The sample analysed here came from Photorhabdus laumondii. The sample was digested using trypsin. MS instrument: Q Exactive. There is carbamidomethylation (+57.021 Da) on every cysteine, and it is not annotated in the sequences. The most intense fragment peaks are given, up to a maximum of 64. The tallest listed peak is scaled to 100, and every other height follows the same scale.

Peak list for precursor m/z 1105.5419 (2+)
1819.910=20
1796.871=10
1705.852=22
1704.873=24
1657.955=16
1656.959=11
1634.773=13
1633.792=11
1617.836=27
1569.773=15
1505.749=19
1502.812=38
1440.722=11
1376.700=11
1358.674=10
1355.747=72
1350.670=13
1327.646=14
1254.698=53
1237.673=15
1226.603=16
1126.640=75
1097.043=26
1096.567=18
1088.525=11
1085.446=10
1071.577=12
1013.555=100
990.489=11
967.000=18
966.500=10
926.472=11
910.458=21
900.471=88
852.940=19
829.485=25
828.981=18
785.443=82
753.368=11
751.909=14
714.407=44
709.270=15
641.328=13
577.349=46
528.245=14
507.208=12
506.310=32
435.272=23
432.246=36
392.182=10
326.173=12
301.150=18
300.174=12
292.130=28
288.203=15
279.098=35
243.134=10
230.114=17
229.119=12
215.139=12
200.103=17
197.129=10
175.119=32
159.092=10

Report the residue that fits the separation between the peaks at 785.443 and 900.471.
The peaks are 115.028 apart, matching aspartate (D) with residue mass 115.027.

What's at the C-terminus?
R (arginine).

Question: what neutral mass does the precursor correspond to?
2209.069 Da, found by subtracting 1.00728 from the m/z and multiplying the difference by 2.

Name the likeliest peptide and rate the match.
1. YDINSDFTQLLDAHAAFLR, probability 90%

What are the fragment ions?
y9 = 1013.555; y8 = 900.471; y7 = 785.443; y10 = 1126.640; y12 = 1355.747; y11 = 1254.698; y5 = 577.349; y6 = 714.407; y13 = 1502.812; b2 = 279.098; y1 = 175.119; y4 = 506.310; y14 = 1617.836; parent-NH3++ = 1097.043; y15 = 1704.873; y3 = 435.272; y15 iso1 = 1705.852; y15++ = 852.940; y17++ iso1 = 967.000; internal TQ = 230.114; y2 = 288.203; y11-NH3 = 1237.673; y13++ = 751.909; internal DI = 229.119; b3 = 392.182; y17++ = 966.500

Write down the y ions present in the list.
y1, y2, y3, y4, y5, y6, y7, y8, y9, y10, y11, y12, y13, y14, y15 and y17.